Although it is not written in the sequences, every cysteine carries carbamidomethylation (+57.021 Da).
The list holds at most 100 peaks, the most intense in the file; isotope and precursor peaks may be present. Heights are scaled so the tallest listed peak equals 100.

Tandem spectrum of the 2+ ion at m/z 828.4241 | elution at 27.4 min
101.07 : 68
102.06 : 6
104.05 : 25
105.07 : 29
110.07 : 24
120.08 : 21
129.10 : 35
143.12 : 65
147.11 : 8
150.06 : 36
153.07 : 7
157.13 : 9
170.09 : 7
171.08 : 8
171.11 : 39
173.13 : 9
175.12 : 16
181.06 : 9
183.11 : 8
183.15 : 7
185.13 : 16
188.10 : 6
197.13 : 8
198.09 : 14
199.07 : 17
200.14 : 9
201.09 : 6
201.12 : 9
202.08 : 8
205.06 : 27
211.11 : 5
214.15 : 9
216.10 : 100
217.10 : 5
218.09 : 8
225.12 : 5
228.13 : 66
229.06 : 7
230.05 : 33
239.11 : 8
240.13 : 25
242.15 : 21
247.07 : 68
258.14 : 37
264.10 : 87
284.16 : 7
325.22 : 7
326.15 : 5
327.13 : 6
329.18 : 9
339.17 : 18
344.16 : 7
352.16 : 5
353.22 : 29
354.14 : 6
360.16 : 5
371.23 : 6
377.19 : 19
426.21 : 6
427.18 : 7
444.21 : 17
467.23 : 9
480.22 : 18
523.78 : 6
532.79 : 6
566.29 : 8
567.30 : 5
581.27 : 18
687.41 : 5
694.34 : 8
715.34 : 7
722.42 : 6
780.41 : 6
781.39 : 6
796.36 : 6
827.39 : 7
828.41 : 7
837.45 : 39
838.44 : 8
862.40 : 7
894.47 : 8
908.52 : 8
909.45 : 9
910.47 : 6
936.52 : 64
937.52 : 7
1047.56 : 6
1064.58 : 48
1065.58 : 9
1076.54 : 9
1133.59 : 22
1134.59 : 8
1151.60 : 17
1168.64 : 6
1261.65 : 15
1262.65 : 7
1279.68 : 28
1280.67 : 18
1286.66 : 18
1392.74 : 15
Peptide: GLSILTHDVQSQLNM
Conf.: 0.99
Chemical formula: C70H118N20O24S
Theoretical neutral mass: 1654.8349 Da
Error: -0.7 ppm
Matched intensity: 69%
Bond coverage: 11 of 14
Species: Homo sapiens
Observed mass: 1654.834 Da
Specificity: one end was not made by the enzyme
Assigned peaks: 101.07 imm. Q, 104.05 imm. M, 110.07 imm. H, 143.12 a2, 150.06 y1, 171.11 b2, 173.13 int LS-28, 183.11 int LS-18, 188.10 int QS-28, 198.09 int QS-18, 200.14 int VQ-28, 201.12 int LS, 214.15 int QL-28, 216.10 int QS, 217.10 int QS isotope, 228.13 int VQ, 239.11 int TH, 240.13 b3-18, 242.15 int QL, 247.07 y2-17, 258.14 b3, 264.10 y2, 326.15 int QSQ-18, 329.18 int SQL, 344.16 int QSQ, 352.16 int HDV, 353.22 b4-18, 354.14 int THD, 360.16 y3-17, 371.23 b4, 377.19 y3, 480.22 int HDVQ, 523.78 b10-18^2+, 532.79 b10^2+, 722.42 b7, 837.45 b8, 838.44 b8 isotope, 908.52 a9, 936.52 b9, 937.52 b9 isotope, 1047.56 b10-17, 1064.58 b10, 1065.58 b10 isotope, 1133.59 b11-18, 1134.59 b11-18 isotope, 1151.60 b11, 1261.65 b12-18, 1262.65 b12-18 isotope, 1279.68 b12, 1280.67 b12 isotope, 1392.74 b13

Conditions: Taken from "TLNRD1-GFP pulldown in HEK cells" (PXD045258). The sample originates from Homo sapiens. Conditions of this sample: strain: HEK293T; material: cell lysate; genotype: transient expression of GFP-TLNRD1; treatment: GFP-TLNRD1 bait; medium: DMEM with 10% fetal bovine serum; extract: GFP-Trap pulldown. Protein digestion was performed with trypsin. The measurements used Orbitrap Fusion Lumos as the mass spectrometer and HCD for fragmentation.